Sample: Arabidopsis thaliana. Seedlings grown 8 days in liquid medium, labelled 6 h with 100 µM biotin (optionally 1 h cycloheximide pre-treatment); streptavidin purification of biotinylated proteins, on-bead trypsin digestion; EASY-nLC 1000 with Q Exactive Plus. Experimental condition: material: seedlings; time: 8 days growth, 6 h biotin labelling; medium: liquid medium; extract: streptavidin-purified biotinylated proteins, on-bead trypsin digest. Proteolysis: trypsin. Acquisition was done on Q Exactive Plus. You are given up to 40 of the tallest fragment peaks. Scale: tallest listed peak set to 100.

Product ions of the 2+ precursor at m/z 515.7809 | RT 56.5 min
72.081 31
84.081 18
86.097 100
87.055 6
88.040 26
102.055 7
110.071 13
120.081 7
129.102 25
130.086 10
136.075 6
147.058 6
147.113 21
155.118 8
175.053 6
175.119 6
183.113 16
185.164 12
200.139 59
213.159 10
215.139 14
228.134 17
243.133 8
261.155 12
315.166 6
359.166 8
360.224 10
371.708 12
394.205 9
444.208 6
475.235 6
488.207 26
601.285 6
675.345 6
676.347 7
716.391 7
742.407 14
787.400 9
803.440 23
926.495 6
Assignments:
V immonium 72.081
K-17 immonium 84.081
L/I immonium 86.097
a1 87.055
E immonium 102.055
y1-18 129.102
y1-17 130.086
y1 147.113
a2 200.139
int LE-28 215.139
b2 228.134
int LE 243.133
y2 261.155
b3 315.166
y3 360.224
int SNLE 444.208
y6 716.391
Peptide call: NLSNLEVNK [0.99]
PTMs: none; Elemental formula: C43H75N13O16; Monoisotopic mass: 1029.5455 Da; Neutral mass: 1029.547 Da